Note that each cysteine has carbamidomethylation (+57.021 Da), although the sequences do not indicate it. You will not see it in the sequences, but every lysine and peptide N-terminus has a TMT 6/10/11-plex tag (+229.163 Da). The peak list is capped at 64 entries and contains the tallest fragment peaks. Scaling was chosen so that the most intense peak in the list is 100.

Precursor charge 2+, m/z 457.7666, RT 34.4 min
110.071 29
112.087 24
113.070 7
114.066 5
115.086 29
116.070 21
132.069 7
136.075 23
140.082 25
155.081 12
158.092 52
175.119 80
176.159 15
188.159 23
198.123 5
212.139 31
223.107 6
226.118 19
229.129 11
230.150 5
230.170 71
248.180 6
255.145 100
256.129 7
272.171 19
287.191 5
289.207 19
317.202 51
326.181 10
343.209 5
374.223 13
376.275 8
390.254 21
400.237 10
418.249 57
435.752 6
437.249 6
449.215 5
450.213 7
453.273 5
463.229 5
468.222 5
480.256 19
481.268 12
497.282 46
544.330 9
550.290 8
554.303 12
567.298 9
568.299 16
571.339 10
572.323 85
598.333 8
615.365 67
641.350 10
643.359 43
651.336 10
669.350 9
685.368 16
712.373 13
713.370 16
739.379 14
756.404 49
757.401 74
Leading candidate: STPGAPR (confidence 99%)
Mods: only the fixed ones; Monoisotopic mass: 913.5184 Da; Error: +0.2 ppm; Bonds covered: 5 of 6; Measured neutral mass: 913.519 Da
Ion assignments:
110.071 29 ?
112.087 24 imm R-NH3
113.070 7 ?
114.066 5 ?
115.086 29 ?
116.070 21 ?
132.069 7 ?
136.075 23 ?
140.082 25 ?
155.081 12 internal PG
158.092 52 y1-NH3
175.119 80 y1
176.159 15 ?
188.159 23 ?
198.123 5 ?
212.139 31 ?
223.107 6 ?
226.118 19 internal PGA
229.129 11 ?
230.150 5 ?
230.170 71 tag ion
248.180 6 ?
255.145 100 y2-NH3
256.129 7 internal TPG
272.171 19 y2
287.191 5 ?
289.207 19 a1
317.202 51 b1
326.181 10 y3-NH3
343.209 5 y3
374.223 13 ?
376.275 8 ?
390.254 21 a2
400.237 10 ?
418.249 57 b2
435.752 6 ?
437.249 6 ?
449.215 5 ?
450.213 7 ?
453.273 5 ?
463.229 5 ?
468.222 5 ?
480.256 19 y5-NH3
481.268 12 ?
497.282 46 y5
544.330 9 a4
550.290 8 ?
554.303 12 ?
567.298 9 ?
568.299 16 ?
571.339 10 ?
572.323 85 b4
598.333 8 y6
615.365 67 a5
641.350 10 ?
643.359 43 b5
651.336 10 ?
669.350 9 ?
685.368 16 ?
712.373 13 ?
713.370 16 ?
739.379 14 ?
756.404 49 ?
757.401 74 ?

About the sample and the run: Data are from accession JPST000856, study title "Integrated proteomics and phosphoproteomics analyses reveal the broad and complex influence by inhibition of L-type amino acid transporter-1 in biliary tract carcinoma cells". The sample analysed here came from Homo sapiens. Conditions of this sample: strain: KKU-100; material: biliary tract cancer cells; extract: whole proteome. Protease used: trypsin. Source instrument: Q Exactive.